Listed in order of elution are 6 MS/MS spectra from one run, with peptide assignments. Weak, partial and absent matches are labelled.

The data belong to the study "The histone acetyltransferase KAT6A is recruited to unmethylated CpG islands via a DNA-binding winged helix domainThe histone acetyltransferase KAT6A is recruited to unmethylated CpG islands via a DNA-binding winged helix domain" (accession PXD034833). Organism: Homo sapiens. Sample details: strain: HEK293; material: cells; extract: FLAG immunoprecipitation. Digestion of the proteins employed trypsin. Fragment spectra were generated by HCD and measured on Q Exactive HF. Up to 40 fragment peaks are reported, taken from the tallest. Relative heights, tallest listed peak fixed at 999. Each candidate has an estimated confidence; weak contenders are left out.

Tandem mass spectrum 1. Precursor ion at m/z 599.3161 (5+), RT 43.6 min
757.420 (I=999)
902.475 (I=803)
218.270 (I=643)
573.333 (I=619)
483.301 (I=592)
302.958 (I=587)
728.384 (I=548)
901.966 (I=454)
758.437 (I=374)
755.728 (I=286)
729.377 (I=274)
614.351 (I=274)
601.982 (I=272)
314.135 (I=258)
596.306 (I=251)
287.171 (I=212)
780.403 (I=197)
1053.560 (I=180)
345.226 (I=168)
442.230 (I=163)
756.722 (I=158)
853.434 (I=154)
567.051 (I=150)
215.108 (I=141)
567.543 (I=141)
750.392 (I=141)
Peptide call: VRGVAMNPVEHPFGGGNHQHIGKPSTIR
How sure: fairly high, 90%
Annotation:
y_5+	573.333
y_5++	287.171
y_7+	758.437
y_16++	853.434
y_17++	901.966
y_21+++	755.728
b_5+	483.301
b_6+	614.351
b_7+	728.384
b_10+	1053.560
y_17++ M+1	902.475

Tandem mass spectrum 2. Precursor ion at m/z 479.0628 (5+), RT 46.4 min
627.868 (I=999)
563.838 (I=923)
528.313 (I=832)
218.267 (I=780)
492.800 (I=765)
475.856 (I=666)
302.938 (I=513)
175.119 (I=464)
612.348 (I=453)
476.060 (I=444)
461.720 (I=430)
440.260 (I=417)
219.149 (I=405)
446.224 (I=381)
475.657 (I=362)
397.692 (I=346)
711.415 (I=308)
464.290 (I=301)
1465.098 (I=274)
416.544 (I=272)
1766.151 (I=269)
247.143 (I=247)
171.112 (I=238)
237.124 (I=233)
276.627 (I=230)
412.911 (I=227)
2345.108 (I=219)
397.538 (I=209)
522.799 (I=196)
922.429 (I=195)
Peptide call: HREELEQSKQAAGGLRAELLR
How sure: fairly high, 90%
Annotation:
y_1+	175.119
y_8++	464.290
y_9++	492.800
y_10++	528.313
y_11++	563.838
y_12++	627.868
b_4++	276.627
b_6++	397.692
b_7+	922.429
b_7++	461.720
b_11+++	446.224
parent-NH3^5	475.657
internal GL	171.112
parent-NH3^5 M+1	475.856
parent-NH3^5 M+2	476.060

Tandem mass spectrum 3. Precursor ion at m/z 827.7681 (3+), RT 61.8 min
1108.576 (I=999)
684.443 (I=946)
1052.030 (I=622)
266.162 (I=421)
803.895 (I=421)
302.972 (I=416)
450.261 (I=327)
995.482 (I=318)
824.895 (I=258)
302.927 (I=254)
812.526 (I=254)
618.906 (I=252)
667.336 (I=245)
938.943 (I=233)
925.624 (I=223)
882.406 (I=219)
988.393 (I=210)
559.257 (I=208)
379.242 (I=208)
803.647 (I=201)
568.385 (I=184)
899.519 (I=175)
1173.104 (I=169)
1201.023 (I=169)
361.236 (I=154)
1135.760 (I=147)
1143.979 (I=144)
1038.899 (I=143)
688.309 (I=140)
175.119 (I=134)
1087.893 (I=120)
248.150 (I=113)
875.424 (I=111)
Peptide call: HKIIILDEADSMTDGAQQALRR
How sure: fairly high, 90%
Annotation:
y_1+	175.119
y_8+	899.519
y_8++	450.261
y_12++	667.336
y_15++	824.895
y_16++	882.406
y_17++	938.943
y_18++	995.482
y_19++	1052.030
y_20++	1108.576
b_2+	266.162
b_3+	379.242
b_2-H2O+	248.150
b_3-H2O+	361.236

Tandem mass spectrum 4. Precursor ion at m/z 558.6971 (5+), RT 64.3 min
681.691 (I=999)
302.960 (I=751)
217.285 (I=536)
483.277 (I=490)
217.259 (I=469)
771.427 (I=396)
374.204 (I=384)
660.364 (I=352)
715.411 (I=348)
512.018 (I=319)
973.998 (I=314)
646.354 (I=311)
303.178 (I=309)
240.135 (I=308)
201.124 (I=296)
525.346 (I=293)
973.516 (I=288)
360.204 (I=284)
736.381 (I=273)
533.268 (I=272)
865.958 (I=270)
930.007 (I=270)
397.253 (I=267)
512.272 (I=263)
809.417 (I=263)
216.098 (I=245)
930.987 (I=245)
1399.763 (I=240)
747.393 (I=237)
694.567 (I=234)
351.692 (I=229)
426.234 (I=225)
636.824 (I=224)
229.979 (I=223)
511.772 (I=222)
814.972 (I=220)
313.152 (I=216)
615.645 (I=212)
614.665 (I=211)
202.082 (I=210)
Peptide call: FKEQLTPSQIM[Oxidation]SLEKEIMDKHLK
How sure: medium, 70%
Not ruled out: FKEQLTPSQIMSLEKEIM[Oxidation]DKHLK (very low, 20%)
The site of the modification is ambiguous.
Annotation, taking the likeliest candidate:
y_3+	397.253
y_4+	525.346
y_6+	771.427
y_13++	809.417
y_14++	865.958
y_16++	973.516
y_17+++	681.691
b_4+	533.268
b_5+	646.354
b_6+	747.393
b_6++	374.204
internal PSQI	426.234

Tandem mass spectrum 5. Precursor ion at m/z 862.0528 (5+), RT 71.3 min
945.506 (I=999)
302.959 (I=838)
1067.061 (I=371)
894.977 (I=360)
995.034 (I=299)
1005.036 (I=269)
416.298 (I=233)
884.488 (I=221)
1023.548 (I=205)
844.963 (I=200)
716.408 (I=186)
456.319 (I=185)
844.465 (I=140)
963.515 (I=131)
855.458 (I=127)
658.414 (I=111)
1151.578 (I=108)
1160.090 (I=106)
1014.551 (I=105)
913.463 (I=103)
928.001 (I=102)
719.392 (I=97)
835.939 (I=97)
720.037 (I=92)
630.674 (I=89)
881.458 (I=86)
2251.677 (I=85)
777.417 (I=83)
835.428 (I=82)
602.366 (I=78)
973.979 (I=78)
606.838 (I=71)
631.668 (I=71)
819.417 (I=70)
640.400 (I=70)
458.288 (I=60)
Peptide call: TLKLTTPTYGDLNHLVSATM[Oxidation]SGVTTC[Carbamidomethyl]LRFPGQLNADLRK
How sure: fairly high, 90%
Annotation:
y_3+	416.298
y_5+	602.366
y_6+	716.408
y_9+	1014.551
y_14++	844.465
y_15++	894.977
y_16++	945.506
y_16+++	630.674
y_17++	995.034
y_18++	1023.548
y_19++	1067.061
b_4+	456.319
b_6+	658.414
b_16++	884.488
b_17++	928.001
b_18++	963.515
y_14-NH3++	835.939
b_6-H2O+	640.400
b_19-H2O++	1005.036
y_14++ M+1	844.963

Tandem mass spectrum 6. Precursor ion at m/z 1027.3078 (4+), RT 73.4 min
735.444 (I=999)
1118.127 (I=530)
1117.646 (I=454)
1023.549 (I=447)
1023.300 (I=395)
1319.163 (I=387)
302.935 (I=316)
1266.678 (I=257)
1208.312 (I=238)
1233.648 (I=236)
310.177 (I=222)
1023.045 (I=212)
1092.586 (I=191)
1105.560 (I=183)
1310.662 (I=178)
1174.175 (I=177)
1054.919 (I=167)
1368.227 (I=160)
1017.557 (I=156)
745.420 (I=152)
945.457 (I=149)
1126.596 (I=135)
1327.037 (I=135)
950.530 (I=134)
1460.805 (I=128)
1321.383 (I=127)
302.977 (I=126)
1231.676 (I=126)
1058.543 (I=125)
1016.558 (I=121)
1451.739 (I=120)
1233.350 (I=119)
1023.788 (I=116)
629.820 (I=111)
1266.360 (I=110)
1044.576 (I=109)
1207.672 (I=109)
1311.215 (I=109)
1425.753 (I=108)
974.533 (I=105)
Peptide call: KDGNASGTTLLEALDC[Carbamidomethyl]ILPPTRPTDKPLRLPLQDVYK
How sure: fairly high, 90%
Annotation:
y_2+	310.177
y_12++	735.444
y_19++	1117.646
y_19+++	745.420
y_20++	1174.175
y_23++	1368.227
y_32+++	1207.672
b_10+	945.457
b_11+	1058.543
b_13++	629.820
b_25++	1319.163
b_29+++	1044.576
b_35+++	1266.360
b_25-NH3++	1310.662
parent-NH3++++	1023.045
parent-NH3++++ M+1	1023.300
parent-NH3++++ M+2	1023.549